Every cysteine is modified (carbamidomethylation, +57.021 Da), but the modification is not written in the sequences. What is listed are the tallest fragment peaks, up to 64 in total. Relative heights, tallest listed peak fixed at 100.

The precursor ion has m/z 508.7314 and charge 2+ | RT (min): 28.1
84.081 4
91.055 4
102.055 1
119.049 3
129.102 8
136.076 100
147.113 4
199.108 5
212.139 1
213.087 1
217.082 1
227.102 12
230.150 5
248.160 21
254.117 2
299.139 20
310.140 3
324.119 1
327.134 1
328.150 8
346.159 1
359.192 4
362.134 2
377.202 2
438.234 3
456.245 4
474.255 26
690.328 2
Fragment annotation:
y_1 +K	147.113
y_2 +T	248.160
y_3 +E	377.202
y_4 +P	474.255
y_6 +TD	690.328
b_2 +YY	327.134
y_1-H2O	129.102
y_2-H2O	230.150
y_3-H2O	359.192
y_4-H2O	456.245
a_2	299.139
int. PE-CO	199.108
int. DP	213.087
int. TD	217.082
int. PE	227.102
int. PET-H2O	310.140
int. PET	328.150
Imm-K-NH3	84.081
Imm-E	102.055
Imm-Y	136.076
Peptide: YYTDPETK
Posterior probability: 99%
Modified residues: none
Elemental formula: C46H65N9O17
Monoisotopic mass: 1015.4498 Da
Precursor mass error: -1.6 ppm
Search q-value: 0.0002
Specificity: one end was not made by the enzyme
Order not fixed by the main ion series: T3-D4

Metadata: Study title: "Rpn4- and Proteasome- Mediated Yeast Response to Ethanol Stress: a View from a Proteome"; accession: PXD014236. Taxon: Saccharomyces cerevisiae. The proteins had been digested by trypsin. Run on Q Exactive HF.